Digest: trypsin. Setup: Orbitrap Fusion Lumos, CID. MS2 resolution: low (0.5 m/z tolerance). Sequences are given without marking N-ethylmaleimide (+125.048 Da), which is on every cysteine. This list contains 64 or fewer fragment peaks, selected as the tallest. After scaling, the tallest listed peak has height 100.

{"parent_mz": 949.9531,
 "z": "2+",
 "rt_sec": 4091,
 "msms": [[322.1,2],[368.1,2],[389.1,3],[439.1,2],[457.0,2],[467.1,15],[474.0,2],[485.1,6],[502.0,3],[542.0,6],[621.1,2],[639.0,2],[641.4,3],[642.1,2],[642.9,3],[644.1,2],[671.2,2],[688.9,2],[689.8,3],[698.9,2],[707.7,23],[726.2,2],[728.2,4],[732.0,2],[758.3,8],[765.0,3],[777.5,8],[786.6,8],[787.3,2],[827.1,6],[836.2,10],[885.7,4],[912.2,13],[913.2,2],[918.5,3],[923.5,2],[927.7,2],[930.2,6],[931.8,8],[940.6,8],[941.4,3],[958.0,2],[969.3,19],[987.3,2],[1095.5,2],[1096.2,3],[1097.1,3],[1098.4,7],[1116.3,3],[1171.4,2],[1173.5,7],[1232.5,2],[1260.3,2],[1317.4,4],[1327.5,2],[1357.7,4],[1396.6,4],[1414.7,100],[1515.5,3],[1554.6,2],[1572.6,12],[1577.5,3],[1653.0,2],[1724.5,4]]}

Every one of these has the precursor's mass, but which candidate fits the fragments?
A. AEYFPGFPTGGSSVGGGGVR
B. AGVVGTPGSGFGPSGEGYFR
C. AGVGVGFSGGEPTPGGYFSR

AGVVGTPGSGFGPSGEGYFR (B). How many b and y ions match? 3 for A, 27 for B and 9 for C.

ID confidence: firm
Fragment matches: 322.1: y2, 467.1: b6-18 or y3-18, 542.0: y4, 621.1: b8-18, 671.2: y5, 707.7: y14^2, 726.2: b9, 728.2: y6, 758.3: y15^2, 786.6: y16^2, 836.2: y17^2, 912.2: y8, 913.2: y8+i, 930.2: b11, 940.6: precursor-18^2, 969.3: y9, 987.3: b12, 1098.4: y10-18, 1116.3: y10, 1171.4: b14, 1173.5: y11, 1260.3: y12, 1317.4: y13, 1357.7: b16, 1414.7: y14, 1515.5: y15, 1554.6: y16-18, 1572.6: y16, 1577.5: b18, 1724.5: b19